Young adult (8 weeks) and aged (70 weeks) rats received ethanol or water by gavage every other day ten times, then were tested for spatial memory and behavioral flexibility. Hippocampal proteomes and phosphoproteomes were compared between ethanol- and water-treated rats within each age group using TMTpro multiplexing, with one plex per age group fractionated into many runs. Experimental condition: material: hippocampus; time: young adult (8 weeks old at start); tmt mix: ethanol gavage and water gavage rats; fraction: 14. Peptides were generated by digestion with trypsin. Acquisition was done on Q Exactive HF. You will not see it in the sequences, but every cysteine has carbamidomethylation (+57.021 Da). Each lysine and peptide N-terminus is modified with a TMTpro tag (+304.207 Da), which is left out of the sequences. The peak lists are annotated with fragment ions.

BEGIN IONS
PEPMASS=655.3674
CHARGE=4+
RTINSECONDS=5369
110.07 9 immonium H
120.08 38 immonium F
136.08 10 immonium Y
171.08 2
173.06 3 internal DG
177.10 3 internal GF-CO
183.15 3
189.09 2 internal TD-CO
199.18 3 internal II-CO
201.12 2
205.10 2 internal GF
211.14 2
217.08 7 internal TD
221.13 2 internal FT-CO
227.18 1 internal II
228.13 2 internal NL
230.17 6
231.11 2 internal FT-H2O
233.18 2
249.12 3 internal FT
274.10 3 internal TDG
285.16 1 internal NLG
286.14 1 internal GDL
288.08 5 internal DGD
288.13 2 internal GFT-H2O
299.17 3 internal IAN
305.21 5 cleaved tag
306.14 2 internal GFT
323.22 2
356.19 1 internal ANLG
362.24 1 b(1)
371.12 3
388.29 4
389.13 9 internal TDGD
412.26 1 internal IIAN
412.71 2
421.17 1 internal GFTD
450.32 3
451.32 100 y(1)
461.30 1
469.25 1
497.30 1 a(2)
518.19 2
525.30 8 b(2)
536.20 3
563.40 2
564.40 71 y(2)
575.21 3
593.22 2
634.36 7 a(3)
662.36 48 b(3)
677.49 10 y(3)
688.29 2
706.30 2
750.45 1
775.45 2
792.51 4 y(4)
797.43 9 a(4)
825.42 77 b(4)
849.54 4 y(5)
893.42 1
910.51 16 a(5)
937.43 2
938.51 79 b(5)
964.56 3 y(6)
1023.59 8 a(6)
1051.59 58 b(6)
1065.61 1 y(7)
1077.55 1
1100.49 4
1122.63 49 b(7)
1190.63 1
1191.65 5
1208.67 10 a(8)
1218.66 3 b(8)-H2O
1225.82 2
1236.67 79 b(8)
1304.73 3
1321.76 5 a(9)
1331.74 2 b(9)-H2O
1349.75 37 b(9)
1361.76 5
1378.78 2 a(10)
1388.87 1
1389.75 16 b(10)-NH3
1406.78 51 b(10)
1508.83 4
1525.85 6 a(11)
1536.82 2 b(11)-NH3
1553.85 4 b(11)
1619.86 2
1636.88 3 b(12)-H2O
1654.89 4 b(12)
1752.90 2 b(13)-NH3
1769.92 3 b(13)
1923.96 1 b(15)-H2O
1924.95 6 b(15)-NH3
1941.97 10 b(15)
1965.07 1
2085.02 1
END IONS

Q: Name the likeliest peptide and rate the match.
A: GYHYIIANLGFTDGDLLK (prob. 99%)